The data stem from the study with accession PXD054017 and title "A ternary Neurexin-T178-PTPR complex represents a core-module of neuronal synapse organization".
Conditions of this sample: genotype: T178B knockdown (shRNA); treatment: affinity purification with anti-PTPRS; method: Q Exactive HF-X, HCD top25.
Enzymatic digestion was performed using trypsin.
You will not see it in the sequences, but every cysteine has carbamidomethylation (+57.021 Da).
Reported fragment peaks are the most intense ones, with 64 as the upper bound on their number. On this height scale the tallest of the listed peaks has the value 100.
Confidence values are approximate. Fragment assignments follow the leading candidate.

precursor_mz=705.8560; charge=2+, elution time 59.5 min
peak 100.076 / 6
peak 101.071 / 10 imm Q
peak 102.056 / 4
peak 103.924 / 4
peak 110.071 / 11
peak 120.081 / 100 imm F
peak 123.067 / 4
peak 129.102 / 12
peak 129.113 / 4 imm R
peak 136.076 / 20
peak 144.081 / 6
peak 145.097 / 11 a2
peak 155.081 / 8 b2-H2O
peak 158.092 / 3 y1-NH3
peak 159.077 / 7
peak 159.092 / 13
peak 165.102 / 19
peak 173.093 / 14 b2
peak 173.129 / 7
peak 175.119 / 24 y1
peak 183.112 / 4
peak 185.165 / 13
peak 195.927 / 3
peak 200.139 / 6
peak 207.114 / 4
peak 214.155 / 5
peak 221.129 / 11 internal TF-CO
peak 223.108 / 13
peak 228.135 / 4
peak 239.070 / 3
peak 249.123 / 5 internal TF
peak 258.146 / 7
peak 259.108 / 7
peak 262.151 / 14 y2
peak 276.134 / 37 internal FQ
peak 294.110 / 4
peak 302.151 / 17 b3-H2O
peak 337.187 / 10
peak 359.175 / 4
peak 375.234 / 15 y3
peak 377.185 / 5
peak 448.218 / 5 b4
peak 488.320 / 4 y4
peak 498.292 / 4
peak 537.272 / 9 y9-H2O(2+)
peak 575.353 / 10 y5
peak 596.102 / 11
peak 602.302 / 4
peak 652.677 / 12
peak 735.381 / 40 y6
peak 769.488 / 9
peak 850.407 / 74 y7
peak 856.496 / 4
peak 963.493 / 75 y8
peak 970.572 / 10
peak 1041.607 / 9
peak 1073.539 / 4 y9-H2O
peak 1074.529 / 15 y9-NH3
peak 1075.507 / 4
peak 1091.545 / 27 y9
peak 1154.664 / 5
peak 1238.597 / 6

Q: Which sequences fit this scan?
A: ATFQLDCSILSR
Certainty: almost certain

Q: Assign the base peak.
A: The peak at m/z 120.081 belongs to imm F, i.e. the immonium ion of phenylalanine.

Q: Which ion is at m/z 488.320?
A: m/z 488.320 is y4: the last 4 residues (ILSR), charge 1+.

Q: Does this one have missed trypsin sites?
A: No missed cleavages.